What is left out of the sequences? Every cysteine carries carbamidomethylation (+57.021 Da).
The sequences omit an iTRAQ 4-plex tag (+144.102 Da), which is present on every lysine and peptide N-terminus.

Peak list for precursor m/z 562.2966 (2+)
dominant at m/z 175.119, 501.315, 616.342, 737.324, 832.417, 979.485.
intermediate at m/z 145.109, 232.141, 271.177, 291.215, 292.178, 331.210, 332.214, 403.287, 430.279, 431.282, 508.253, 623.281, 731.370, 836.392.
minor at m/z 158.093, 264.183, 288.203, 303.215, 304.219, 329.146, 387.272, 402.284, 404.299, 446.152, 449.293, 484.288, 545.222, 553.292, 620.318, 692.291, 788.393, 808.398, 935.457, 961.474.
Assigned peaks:
whole tag: 145.109
y1-NH3: 158.093
y1: 175.119
a1: 264.183
y2-NH3: 271.177
y2: 288.203
b1: 292.178
int DNV: 329.146
y3: 387.272
int TDDN: 446.152
y4-NH3: 484.288
y4: 501.315
b3: 508.253
precursor-H2O^2: 553.292
y5: 616.342
b4: 623.281
y6: 731.370
b5: 737.324
a6: 808.398
y7: 832.417
b6: 836.392
Likeliest peptide: FTDDNVLR
Estimated confidence: very strong, 99%
Other possibilities: none close
Theoretical neutral mass: 1122.5791 Da
Precursor mass error: -0.4 ppm
Explained intensity: 61%
Bond coverage: 7 of 7
Source protein: Tektin-3 (Tekt3, Q6X6Z7)
Position in protein: 303-310
Residues whose order the peaks leave open: none

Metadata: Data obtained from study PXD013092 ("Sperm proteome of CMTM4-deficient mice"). Sample organism: Mus musculus. Cleavage enzyme: trypsin. Acquisition instrument: Q Exactive.